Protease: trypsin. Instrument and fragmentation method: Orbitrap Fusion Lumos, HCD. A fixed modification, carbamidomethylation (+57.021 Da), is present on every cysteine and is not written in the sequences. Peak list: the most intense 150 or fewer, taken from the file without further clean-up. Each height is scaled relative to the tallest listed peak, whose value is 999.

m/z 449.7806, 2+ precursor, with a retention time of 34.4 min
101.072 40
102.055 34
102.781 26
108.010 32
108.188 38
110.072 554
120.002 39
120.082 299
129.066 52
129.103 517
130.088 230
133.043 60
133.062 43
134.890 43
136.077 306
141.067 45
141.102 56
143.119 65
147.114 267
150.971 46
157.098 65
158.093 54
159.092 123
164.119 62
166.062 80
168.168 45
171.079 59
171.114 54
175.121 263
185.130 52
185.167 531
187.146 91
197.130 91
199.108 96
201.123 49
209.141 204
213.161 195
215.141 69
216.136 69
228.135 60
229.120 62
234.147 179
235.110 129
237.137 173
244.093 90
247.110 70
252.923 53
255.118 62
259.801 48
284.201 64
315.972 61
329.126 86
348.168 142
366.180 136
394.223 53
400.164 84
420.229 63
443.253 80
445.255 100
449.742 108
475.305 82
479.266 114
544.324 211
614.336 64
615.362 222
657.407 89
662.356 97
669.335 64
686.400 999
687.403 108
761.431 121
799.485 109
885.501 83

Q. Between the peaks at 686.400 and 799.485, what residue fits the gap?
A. The spacing comes out at 113.085. That corresponds to leucine or isoleucine (L/I), residue mass 113.084.

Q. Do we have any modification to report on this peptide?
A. No, there is none to report.

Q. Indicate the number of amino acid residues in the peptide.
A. The peptide is 9 residues long.

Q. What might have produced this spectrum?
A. VLAAVQAAR, near certain

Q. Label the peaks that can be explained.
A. immonium Q (101.072), y1-NH3 (158.093), y1 (175.121), a2 (185.167), b2 (213.161), b3 (284.201), y4 (445.255), y5 (544.324), y6 (615.362), y7 (686.400), y7 M+1 (687.403), y8 (799.485)

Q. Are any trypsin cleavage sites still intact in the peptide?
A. No missed sites.

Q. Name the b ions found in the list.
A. b2 and b3.

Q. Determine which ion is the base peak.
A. Identity of m/z 686.400: y7 - the last 7 residues (AAVQAAR), charge 1+.

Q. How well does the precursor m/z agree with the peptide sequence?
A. The calculated m/z equals 449.7771; accordingly, the error equals +7.8 ppm.